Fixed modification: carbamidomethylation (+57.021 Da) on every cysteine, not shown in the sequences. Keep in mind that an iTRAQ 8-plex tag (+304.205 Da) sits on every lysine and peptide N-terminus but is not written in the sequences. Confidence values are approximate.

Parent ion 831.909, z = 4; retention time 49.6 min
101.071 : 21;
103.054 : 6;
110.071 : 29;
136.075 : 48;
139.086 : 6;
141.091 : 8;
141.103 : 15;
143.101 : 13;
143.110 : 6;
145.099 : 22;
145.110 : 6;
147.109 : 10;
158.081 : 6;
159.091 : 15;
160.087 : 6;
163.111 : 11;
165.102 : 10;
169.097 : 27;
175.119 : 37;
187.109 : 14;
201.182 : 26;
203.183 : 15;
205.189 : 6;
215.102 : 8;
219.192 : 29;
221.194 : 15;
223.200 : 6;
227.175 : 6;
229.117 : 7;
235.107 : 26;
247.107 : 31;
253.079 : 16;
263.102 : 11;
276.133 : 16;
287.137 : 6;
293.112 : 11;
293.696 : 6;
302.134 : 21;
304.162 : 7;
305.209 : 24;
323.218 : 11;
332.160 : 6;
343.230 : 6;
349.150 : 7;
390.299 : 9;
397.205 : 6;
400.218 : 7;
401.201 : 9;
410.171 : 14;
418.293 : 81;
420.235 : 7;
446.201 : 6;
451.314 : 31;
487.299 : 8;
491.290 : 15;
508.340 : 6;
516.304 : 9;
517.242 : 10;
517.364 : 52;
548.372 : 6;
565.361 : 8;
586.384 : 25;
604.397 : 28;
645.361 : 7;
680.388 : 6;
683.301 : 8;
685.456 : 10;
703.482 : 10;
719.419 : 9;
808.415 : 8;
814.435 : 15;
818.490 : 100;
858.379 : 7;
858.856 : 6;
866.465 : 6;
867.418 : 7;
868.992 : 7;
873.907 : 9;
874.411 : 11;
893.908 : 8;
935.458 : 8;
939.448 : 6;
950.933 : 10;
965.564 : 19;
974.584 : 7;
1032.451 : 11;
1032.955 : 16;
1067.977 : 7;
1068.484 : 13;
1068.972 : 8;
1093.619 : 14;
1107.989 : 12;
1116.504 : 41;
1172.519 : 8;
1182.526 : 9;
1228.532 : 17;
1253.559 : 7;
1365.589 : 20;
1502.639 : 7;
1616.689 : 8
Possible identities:
- IVSVDFQPAYNAVNHHCEMYELVER - confident, 99%
Theoretical neutral mass: 3323.6010 Da; Matched intensity: 61%; Bond coverage: 22 of 24; Neutral mass: 3323.607 Da
Ion assignments: imm Q (101.071) | imm H (110.071) | imm Y (136.075) | internal-PA-CO (141.103) | internal-PA (169.097) | y1 (175.119) | internal-VS (187.109) | internal-VD (215.102) | internal-VE (229.117) | internal-AY (235.107) | internal-DF (263.102) | internal-FQ (276.133) | y2-NH3 (287.137) | internal-YE (293.112) | internal-SVD (302.134) | y2 (304.162) | internal-PAY (332.160) | internal-AYN (349.150) | a1 (390.299) | internal-VSVD (401.201) | b1 (418.293) | internal-PAYN (446.201) | y4 (516.304) | internal-PAYNA (517.242) | b2 (517.364) | b3-H2O (586.384) | b3 (604.397) | y5 (645.361) | y10(2+) (683.301) | b4-H2O (685.456) | y6 (808.415) | b5 (818.490) | y13(2+) (858.379) | y14(2+) (893.908) | y7 (939.448) | y15(2+) (950.933) | b6 (965.564) | y16(2+) (1032.451) | y16(2+)+i (1032.955) | y17(2+) (1067.977) | y8 (1068.484) | b7 (1093.619) | y18-NH3(2+) (1107.989) | y18(2+) (1116.504) | y9 (1228.532) | y10 (1365.589) | y11 (1502.639) | y12 (1616.689)

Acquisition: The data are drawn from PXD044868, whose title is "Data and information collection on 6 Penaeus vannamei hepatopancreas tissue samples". This sample is of Penaeus vannamei origin. Hepatopancreas protein extraction, iTRAQ labelling of pooled subgroups (3 per group), LC-MS/MS on a Q Exactive HF. Sample details: material: hepatopancreas; treatment: white spot syndrome virus infection; time: 12 h post infection. Digestion protease: trypsin. These spectra were measured on Q Exactive HF.